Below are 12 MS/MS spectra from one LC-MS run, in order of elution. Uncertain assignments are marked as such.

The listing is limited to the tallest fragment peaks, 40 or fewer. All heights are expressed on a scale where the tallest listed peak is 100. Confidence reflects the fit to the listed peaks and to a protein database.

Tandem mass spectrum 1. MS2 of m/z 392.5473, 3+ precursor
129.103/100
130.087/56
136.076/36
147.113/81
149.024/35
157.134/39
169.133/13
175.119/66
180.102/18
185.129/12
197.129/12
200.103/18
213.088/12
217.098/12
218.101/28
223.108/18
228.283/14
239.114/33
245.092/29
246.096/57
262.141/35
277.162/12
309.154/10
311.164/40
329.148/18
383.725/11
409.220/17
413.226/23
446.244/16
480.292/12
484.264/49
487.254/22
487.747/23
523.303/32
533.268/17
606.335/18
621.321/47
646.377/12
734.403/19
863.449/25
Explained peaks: a2 = 157.13; y1 = 175.12; b2 = 185.13; y5²⁺ = 311.16; internal AQE = 329.15; y3 = 413.23; y4 = 484.26; y8-H2O²⁺ = 487.25; y8-NH3²⁺ = 487.75; y5 = 621.32; y6 = 734.40; y7 = 863.45
Candidate: LAQEIHAHTR (secure)
Modified residues: none
Calculated monoisotopic mass: 1174.6207 Da
Source protein: Replication factor C subunit 1 (101736557, A0A8R1WEV7)
Observed mass: 1174.620 Da

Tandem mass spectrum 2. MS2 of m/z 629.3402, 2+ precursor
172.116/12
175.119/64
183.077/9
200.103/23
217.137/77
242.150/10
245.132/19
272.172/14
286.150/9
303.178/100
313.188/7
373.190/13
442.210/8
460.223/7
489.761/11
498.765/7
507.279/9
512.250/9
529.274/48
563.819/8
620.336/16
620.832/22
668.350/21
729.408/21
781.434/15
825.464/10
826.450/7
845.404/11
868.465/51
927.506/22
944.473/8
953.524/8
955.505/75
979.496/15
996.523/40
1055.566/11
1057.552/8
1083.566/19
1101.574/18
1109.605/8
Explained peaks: y1 = 175.12; a2 = 217.14; internal LQ = 242.15; b2 = 245.13; y2-NH3 = 286.15; y2 = 303.18; b3 = 373.19; b4-H2O = 442.21; b4 = 460.22; y8-NH3²⁺ = 498.77; y8²⁺ = 507.28; y4-NH3 = 512.25; y4 = 529.27; y9²⁺ = 563.82; prec-H2O²⁺ = 620.34; prec-NH3²⁺ = 620.83; y5-NH3 = 668.35; b6 = 729.41; y6-NH3 = 781.43; y7-NH3 = 868.47; a8 = 927.51; b8 = 955.51; y8-NH3 = 996.52; a9 = 1055.57; b9 = 1083.57; y9-NH3 = 1109.61
Candidate: MLQSIRPEQR (secure)
Modified residues: none
Calculated monoisotopic mass: 1256.6659 Da
Observed mass: 1256.666 Da

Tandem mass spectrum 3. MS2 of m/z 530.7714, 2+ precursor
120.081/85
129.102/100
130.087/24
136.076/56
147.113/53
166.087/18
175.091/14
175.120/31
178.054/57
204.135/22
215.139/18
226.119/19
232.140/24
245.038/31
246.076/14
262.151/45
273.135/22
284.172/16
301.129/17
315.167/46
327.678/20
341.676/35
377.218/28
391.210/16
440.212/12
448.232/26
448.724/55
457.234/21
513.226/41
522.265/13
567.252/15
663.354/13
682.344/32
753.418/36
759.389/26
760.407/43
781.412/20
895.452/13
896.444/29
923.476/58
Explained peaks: imm F = 120.08; imm Y = 136.08; y1 = 166.09; a2 = 273.14; b2 = 301.13; b5²⁺ = 341.68; b6²⁺ = 391.21; b7²⁺ = 448.23; b3 = 457.23; b5 = 682.34; a6 = 753.42; y6 = 760.41; b6 = 781.41; b7 = 895.45; y7 = 923.48
Candidate: HYRPQVNF (secure)
Modified residues: none
Calculated monoisotopic mass: 1059.5250 Da
Source protein: C2H2-type domain-containing protein (100862770, A0A8R2C6W9)
Observed mass: 1059.528 Da

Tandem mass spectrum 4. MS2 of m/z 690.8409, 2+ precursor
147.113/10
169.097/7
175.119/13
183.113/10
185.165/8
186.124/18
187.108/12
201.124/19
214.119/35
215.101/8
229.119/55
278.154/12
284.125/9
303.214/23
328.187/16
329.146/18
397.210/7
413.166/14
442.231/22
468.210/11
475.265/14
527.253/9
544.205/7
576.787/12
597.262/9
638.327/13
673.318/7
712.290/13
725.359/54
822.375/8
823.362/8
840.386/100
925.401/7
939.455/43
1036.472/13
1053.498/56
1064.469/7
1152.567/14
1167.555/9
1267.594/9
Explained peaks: y1 = 147.11; internal VN-CO = 186.12; internal DV-CO = 187.11; a2 = 201.12; internal VN = 214.12; internal DV = 215.10; b2 = 229.12; y2 = 303.21; b3 = 328.19; internal DVN = 329.15; b4 = 442.23; y4 = 475.27; y9²⁺ = 527.25; y10²⁺ = 576.79; y5 = 638.33; y6 = 725.36; y7-H2O = 822.38; y7-NH3 = 823.36; y7 = 840.39; y8 = 939.46; y9-NH3 = 1036.47; y9 = 1053.50; y10 = 1152.57; y11 = 1267.59
Candidate: LDVNVDSYGDRK (secure)
Modified residues: none
Calculated monoisotopic mass: 1379.6681 Da
Observed mass: 1379.667 Da

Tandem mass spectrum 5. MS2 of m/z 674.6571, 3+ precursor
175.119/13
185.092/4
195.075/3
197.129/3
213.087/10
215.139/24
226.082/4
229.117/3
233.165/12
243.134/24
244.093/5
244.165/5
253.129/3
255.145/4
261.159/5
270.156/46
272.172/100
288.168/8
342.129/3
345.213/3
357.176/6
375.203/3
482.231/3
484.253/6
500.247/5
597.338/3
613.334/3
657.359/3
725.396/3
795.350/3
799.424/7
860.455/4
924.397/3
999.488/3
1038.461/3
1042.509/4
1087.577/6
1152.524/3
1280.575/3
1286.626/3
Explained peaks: b2-H2O = 213.09; y2 = 244.17; b3-H2O = 342.13; y3 = 345.21; y7 = 799.42; y9 = 1042.51
Candidate: ETEIDTYKNEPEIDTPK (probable)
Modified residues: none
Calculated monoisotopic mass: 2020.9477 Da
Observed mass: 2020.949 Da

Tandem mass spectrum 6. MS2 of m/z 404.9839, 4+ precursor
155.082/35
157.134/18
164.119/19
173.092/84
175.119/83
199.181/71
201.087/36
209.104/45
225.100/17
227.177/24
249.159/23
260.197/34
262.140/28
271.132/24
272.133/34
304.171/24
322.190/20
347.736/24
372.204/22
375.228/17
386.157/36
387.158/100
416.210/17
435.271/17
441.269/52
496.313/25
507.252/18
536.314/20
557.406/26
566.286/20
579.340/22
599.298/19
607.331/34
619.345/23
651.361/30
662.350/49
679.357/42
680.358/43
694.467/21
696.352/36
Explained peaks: y2 = 260.20; y6²⁺ = 347.74; y9²⁺ = 496.31; y5 = 557.41; b11²⁺ = 566.29; b13²⁺ = 679.36; y6 = 694.47
Candidate: TQAHTSPSLHALLLK (probable)
Modified residues: none
Calculated monoisotopic mass: 1615.9046 Da
Observed mass: 1615.906 Da

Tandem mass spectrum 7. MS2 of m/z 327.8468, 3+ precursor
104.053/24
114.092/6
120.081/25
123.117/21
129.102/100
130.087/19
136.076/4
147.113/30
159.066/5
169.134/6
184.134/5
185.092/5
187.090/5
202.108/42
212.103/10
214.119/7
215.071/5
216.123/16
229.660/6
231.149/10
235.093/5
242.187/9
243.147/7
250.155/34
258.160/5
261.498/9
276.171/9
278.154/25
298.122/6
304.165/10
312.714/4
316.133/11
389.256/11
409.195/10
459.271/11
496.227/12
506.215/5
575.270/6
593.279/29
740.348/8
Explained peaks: imm M = 104.05; imm F = 120.08; y1-H2O = 129.10; y1-NH3 = 130.09; y1 = 147.11; b2 = 242.19; y2 = 278.15; internal PSM-H2O = 298.12; internal PSM = 316.13; b3 = 389.26; y3 = 409.20; y4 = 496.23; y5-H2O = 575.27; y5 = 593.28; y6 = 740.35
Candidate: IKFPSMMK (secure)
Modified residues: none
Calculated monoisotopic mass: 980.5187 Da
Observed mass: 980.519 Da

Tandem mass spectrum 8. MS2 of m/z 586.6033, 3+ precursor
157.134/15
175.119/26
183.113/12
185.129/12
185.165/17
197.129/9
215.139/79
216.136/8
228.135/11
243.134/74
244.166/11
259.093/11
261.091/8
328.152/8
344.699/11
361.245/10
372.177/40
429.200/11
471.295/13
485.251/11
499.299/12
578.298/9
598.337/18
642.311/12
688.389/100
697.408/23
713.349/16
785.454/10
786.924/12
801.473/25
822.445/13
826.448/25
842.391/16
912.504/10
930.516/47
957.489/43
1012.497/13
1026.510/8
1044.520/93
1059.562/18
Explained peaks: y1 = 175.12; b2 = 228.14; y5 = 642.31; y6 = 713.35; y7 = 842.39; y9 = 1012.50
Candidate: LNEEMEGLEAGHWSR (probable)
Modified residues: none
Calculated monoisotopic mass: 1756.7839 Da
Source protein: Beta-1,3-glucan-binding protein (Q9NL89)
Observed mass: 1756.788 Da
Likely interfering peptide: LEELPTETLK (2+, m/z 586.82): b2 = 243.13; y3 = 361.25; b3 = 372.18; y6 = 688.39; y7 = 801.47; y8 = 930.52; y9 = 1059.56

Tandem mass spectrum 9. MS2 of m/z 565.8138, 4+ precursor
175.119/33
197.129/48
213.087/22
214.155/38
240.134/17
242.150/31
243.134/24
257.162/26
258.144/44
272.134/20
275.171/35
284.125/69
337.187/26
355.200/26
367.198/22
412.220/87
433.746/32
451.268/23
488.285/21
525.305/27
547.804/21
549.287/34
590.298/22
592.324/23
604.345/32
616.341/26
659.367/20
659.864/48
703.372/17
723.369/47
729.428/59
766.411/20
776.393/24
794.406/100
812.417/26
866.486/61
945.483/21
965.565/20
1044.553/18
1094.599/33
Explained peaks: internal PD = 213.09; internal IQ-CO = 214.16; internal IQ = 242.15; internal IE = 243.13; y2-H2O = 257.16; y2-NH3 = 258.14; y2 = 275.17; internal PDA = 284.13; internal KPDA = 412.22; y7²⁺ = 433.75; y4 = 488.29; y9²⁺ = 547.80; y10²⁺ = 604.35; y5 = 616.34; y11-H2O²⁺ = 659.37; y11-NH3²⁺ = 659.86; b7-H2O = 723.37; y6 = 729.43; b14²⁺ = 766.41; b8-H2O = 794.41; b8 = 812.42; y7 = 866.49; y9 = 1094.60
Candidate: EGTIKPDAIQIEVHLQNVQK (probable)
Modified residues: none
Calculated monoisotopic mass: 2259.2223 Da
Source protein: 3DE-3beta-reductase (101735876, A0A1B2G267)
Observed mass: 2259.226 Da

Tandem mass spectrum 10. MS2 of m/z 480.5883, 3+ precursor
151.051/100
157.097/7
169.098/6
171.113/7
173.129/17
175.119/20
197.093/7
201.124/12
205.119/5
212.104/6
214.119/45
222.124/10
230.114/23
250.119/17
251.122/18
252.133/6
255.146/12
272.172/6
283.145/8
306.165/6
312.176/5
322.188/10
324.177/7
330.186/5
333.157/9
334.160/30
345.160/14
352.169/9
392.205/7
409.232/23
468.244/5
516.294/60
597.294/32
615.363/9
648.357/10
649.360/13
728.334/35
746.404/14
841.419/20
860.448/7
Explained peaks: b2 = 171.11; y1 = 175.12; y3²⁺ = 205.12; y2 = 312.18; y3-NH3 = 392.21; y3 = 409.23; b5-H2O = 468.24; y5 = 597.29; y6 = 728.33; y7 = 841.42
Candidate: LGVESIIMGMPHR (secure)
Modified residues: none
Calculated monoisotopic mass: 1438.7425 Da
Observed mass: 1438.743 Da

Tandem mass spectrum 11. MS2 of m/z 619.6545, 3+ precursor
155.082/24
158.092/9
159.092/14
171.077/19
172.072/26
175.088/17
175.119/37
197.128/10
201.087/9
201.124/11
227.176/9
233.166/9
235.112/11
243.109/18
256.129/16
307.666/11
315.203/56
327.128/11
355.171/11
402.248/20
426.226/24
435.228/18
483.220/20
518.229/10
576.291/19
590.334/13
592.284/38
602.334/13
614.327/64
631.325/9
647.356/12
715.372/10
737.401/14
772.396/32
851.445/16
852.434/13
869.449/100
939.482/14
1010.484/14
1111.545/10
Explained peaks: internal PG = 155.08; y1-NH3 = 158.09; b2 = 172.07; y1 = 175.12; internal AE = 201.09; b3 = 243.11; internal PGT = 256.13; y5²⁺ = 307.67; internal PDN = 327.13; y3 = 402.25; y8-H2O²⁺ = 426.23; y8²⁺ = 435.23; y5 = 614.33; y6 = 715.37; y7 = 772.40; y8-H2O = 851.45; y8 = 869.45
Candidate: GNAEIFVSGLPGTPDNLR (probable)
Modified residues: none
Calculated monoisotopic mass: 1855.9428 Da
Source protein: Strictosidine synthase conserved region domain-containing protein (A0A8R2APC6)
Observed mass: 1855.942 Da

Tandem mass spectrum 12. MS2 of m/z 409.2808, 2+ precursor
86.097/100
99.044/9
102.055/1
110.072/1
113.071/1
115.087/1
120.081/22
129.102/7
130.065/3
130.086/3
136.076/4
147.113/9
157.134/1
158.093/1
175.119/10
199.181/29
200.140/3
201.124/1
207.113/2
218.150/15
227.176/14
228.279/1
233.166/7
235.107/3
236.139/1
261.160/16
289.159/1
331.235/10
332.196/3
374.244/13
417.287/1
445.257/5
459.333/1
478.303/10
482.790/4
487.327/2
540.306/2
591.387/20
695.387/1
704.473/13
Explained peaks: imm L/I = 86.10; imm F = 120.08; y1-H2O = 129.10; y1-NH3 = 130.09; y1 = 147.11; a2 = 199.18; y2-H2O = 200.14; y2-NH3 = 201.12; y2 = 218.15; b2 = 227.18; internal LF-CO = 233.17; internal LF = 261.16; y3 = 331.24; internal FLA = 332.20; internal LLF = 374.24; a4 = 459.33; y4 = 478.30; b4 = 487.33; y5 = 591.39; y6 = 704.47
Candidate: ILLFLAK (uncertain); else ILLFIAK (uncertain)
Mass alone cannot separate the I and L versions.
Observed mass: 816.547 Da

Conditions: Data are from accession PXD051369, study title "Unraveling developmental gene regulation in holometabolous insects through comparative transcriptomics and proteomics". This one is from Bombyx mori. Proteolysis: trypsin. Spectra from Orbitrap Exploris 480, fragmentation method HCD.